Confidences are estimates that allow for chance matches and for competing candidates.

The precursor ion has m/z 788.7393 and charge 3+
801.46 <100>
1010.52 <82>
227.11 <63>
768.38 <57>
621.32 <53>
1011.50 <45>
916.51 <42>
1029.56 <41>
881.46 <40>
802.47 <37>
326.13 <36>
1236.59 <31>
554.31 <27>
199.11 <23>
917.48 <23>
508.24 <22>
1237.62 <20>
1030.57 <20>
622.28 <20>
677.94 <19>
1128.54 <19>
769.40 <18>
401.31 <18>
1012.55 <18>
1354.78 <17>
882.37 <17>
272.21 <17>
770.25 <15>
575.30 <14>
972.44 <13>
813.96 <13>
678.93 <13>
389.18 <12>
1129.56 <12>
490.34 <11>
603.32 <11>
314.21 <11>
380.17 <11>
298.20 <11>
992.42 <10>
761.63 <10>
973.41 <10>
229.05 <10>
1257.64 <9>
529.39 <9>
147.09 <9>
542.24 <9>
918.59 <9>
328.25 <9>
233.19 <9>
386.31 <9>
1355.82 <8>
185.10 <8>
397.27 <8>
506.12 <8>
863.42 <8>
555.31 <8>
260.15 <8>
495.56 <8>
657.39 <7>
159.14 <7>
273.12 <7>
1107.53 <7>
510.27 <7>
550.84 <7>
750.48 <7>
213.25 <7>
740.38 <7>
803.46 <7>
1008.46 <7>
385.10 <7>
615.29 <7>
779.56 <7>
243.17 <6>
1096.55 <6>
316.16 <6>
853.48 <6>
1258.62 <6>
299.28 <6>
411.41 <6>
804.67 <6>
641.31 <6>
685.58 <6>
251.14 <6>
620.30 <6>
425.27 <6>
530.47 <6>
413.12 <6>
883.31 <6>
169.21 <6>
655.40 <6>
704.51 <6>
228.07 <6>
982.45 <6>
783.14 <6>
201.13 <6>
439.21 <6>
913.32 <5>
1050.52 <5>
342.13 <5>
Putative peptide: (ac)-EAHQLFLEPEVLDPESVELK
Estimated confidence: weak
Observed mass: 2363.196 Da
Peak annotations: {"801.46": "y7+", "1010.52": "b8+", "768.38": "b6+", "621.32": "b5+", "1011.50": "b8+ iso1", "916.51": "y8+", "1029.56": "y9+", "881.46": "b7+", "802.47": "y7+ iso1", "1236.59": "b10+", "554.31": "b9++", "917.48": "y8+ iso1", "508.24": "b4+", "1237.62": "b10+ iso1", "1030.57": "y9+ iso1", "622.28": "b5+ iso1", "677.94": "y12++", "1128.54": "y10+", "769.40": "b6+ iso1", "401.31": "y7++", "1354.78": "y12+", "882.37": "b7+ iso1", "575.30": "y5+", "389.18": "y3+", "1129.56": "y10+ iso1", "603.32": "b5-H2O+", "380.17": "b3+", "1257.64": "y11+", "147.09": "y1+", "1355.82": "y12+ iso1", "260.15": "y2+", "1107.53": "b9+", "740.38": "a6+", "853.48": "a7+", "1258.62": "y11+ iso1", "704.51": "y6+"}

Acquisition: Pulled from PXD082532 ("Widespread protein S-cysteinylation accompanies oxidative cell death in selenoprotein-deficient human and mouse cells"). Species listed for the study: Homo sapiens and Mus musculus. Conditions of this sample: extract: in-gel tryptic digest. Proteolysis: trypsin. Acquired on Orbitrap Fusion Lumos with HCD. The fragment scans are low resolution (about ±0.5 m/z).